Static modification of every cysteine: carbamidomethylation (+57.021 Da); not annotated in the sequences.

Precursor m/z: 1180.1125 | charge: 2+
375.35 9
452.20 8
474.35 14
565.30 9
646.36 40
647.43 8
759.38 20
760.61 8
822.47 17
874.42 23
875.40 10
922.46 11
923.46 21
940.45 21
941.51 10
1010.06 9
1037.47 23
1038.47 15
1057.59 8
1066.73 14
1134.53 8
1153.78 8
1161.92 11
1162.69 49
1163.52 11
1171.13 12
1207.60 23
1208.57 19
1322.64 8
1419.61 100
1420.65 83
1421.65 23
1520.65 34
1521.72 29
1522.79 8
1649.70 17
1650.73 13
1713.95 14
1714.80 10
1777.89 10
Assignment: QVLQLQETPDGLYDIGDVSIR, probability 99%
PTMs: none
Calculated monoisotopic mass: 2358.2067 Da
Mass error: +1.6 ppm
Backbone bonds with an ion: 12 of 20
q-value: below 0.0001
Assignments: y3 +SIR 375.35 | y4 +V 474.35 | y6 +GD 646.36 | y7 +I 759.38 | y8 +D 874.42 | y11 +GLY 1207.60 | y13 +PD 1419.61 | y14 +T 1520.65 | y15 +E 1649.70 | y16 +Q 1777.89 | y18(2+) +QL 1010.06 | y19(2+) +L 1066.73 | b8 940.45 | b15 1713.95 | y19-H2O(2+) 1057.59 | b4-NH3 452.20 | b5-NH3 565.30 | b7-NH3 822.47 | b8-H2O 922.46 | b8-NH3 923.46 | b10-H2O 1134.53 | y9 or b9 1037.47 | y12 or b12 1322.64 | precursor-H2O(2+) 1171.13 | y6 13C 647.43 | y8 13C 875.40 | b8 13C 941.51 | y11 13C 1208.57 | y13 13C 1420.65 | y14 13C 1521.72 | y15 13C 1650.73 | b15 13C 1714.80

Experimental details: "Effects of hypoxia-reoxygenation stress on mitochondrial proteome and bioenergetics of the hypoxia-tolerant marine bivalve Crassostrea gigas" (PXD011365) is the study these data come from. Sample origin: Magallana gigas. Conditions of this sample: material: gill mitochondria; extract: phosphoprotein-enriched mitochondrial proteins. Digestion enzyme: trypsin. Fragments were measured at unit resolution, so match them within 0.5 m/z.